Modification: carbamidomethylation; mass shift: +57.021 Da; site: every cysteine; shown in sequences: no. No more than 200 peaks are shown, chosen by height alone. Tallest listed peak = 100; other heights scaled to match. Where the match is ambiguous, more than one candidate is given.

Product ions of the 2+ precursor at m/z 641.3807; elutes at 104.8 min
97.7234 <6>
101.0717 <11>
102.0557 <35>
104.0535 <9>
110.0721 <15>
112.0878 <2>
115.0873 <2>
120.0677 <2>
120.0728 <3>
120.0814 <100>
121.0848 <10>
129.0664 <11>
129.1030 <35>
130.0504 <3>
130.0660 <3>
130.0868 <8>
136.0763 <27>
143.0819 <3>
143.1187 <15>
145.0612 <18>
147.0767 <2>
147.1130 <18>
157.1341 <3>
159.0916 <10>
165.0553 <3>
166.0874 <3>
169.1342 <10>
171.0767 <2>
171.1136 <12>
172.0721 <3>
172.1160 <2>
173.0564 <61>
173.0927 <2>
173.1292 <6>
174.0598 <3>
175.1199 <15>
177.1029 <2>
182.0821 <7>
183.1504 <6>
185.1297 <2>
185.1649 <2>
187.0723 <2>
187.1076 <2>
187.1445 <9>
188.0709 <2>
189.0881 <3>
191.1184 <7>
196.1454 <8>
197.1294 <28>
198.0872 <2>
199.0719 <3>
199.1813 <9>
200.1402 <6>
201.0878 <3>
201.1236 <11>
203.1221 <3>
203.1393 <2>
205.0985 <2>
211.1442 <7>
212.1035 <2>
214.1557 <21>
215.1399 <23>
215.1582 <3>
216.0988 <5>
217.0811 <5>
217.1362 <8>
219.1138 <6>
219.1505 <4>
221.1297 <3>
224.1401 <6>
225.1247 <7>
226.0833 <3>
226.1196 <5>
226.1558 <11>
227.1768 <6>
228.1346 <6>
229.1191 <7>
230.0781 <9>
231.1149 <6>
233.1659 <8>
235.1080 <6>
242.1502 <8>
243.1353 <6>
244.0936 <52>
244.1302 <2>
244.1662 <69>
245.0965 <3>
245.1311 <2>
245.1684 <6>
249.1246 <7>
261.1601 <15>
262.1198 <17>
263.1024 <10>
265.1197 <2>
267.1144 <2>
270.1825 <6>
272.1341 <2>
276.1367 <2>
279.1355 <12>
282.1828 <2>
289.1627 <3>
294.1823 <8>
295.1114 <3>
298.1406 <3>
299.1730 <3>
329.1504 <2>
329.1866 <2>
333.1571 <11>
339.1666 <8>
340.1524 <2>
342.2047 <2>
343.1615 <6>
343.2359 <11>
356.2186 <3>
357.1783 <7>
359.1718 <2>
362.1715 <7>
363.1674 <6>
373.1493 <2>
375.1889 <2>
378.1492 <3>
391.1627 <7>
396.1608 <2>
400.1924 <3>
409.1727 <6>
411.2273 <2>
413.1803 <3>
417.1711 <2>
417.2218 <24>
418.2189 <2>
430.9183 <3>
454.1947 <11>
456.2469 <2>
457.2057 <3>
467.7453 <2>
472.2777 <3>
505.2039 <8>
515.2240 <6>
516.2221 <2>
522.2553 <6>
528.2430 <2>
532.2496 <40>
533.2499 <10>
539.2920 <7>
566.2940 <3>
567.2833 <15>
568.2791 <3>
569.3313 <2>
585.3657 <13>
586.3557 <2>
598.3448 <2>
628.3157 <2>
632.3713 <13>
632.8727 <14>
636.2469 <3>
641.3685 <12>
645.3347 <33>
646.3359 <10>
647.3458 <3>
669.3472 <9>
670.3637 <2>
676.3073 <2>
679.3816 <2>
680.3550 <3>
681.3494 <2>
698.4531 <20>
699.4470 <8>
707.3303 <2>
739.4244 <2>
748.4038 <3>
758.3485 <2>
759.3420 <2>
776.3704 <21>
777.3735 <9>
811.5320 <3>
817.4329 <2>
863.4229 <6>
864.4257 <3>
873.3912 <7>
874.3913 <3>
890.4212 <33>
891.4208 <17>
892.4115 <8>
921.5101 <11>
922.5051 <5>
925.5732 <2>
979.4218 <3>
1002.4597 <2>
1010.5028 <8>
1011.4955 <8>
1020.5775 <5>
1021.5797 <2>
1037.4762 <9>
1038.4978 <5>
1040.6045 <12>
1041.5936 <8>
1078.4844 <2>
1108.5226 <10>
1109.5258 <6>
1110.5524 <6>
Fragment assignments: 147.1130 (y1); 244.1662 (y2); 343.2359 (y3); 472.2777 (y4); 585.3657 (y5); 698.4531 (y6); 811.5320 (y7); 925.5732 (y8); 1040.6045 (y9); 242.1502 (b2); 357.1783 (b3); 129.1030 (y1-H2O); 130.0868 (y1-NH3); 226.1558 (y2-H2O); 224.1401 (b2-H2O); 225.1247 (b2-NH3); 339.1666 (b3-H2O); 340.1524 (b3-NH3); 454.1947 (b4-NH3); 566.2940 (b5-H2O); 567.2833 (b5-NH3); 679.3816 (b6-H2O); 680.3550 (b6-NH3); 921.5101 (b8-H2O); 1020.5775 (b9-H2O); 101.0717 (a1); 214.1557 (a2); 329.1866 (a3); 632.3713 (parent-H2O++); 632.8727 (parent-NH3++); 342.2047 (int. LEV); 343.1615 (int. IDN); 356.2186 (int. LLE); 456.2469 (int. IDNI); 102.0557 (imm(E)); 215.1582 (a2 isotope); 245.1684 (y2 isotope); 922.5051 (b8-H2O isotope); 1021.5797 (b9-H2O isotope)
Sequences that fit: {"QIDNILLEVPK": "very strong, 99%"}
Calculated monoisotopic mass: 1280.7340 Da; Precursor mass error: +10.0 ppm; Matched intensity: 26%; Backbone bonds with an ion: 9 of 10; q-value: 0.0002; Source protein: Complement component C3 (NvC3-1, B9X080); Position in protein: 977-987; Measured neutral mass: 1280.747 Da; Stretches of unproven order: Q1-I2

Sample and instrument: Organism of origin: Nematostella vectensis. The digesting enzyme was trypsin. These are HCD spectra acquired on Q Exactive.